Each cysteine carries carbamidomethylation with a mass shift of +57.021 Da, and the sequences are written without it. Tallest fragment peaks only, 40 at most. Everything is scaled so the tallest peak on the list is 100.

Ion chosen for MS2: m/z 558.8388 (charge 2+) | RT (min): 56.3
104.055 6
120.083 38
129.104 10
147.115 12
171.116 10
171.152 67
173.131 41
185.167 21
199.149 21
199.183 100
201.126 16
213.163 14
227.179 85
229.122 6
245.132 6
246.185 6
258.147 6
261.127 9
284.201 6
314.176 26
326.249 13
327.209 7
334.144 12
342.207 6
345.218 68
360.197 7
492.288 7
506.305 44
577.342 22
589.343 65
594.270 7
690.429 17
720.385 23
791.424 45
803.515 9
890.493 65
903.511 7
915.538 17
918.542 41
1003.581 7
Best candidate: LLVAMPFPTK (confidence 99%)
Chemical formula: C54H89N11O12S; Monoisotopic mass: 1115.6413 Da; Precursor mass error: +19.5 ppm; Share of listed intensity explained: 61%; Backbone bonds with an ion: 8 of 9; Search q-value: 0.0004; Taxon: Brochothrix thermosphacta; Neutral mass: 1115.663 Da; Residues whose order the peaks leave open: P8-T9
Peaks accounted for: y1 = 147.115, y3 = 345.218, y4 = 492.288, y5 = 589.343, y6 = 720.385, y7 = 791.424, y8 = 890.493, y9 = 1003.581, b2 = 227.179, b3 = 326.249, y1-H2O = 129.104, y3-H2O = 327.209, a2 = 199.183, internal VA = 171.116, internal LV-CO = 185.167, internal LV = 213.163, internal PF = 245.132, internal LVA = 284.201, imm M = 104.055, imm F = 120.083
Likely also present: VVDLLAPYVK/2 at m/z 558.85, with y2 = 246.185, b3 = 314.176, y4 = 506.305, y5 = 577.342, y6 = 690.429, y7 = 803.515, y8 = 918.542

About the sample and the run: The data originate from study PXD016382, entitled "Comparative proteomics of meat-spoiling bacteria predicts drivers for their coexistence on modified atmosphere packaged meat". Experimental condition: material: bacterial cells; medium: meat simulation medium; time: exponential growth phase. Enzyme: trypsin. Instrument: Q Exactive HF-X; fragmentation: HCD.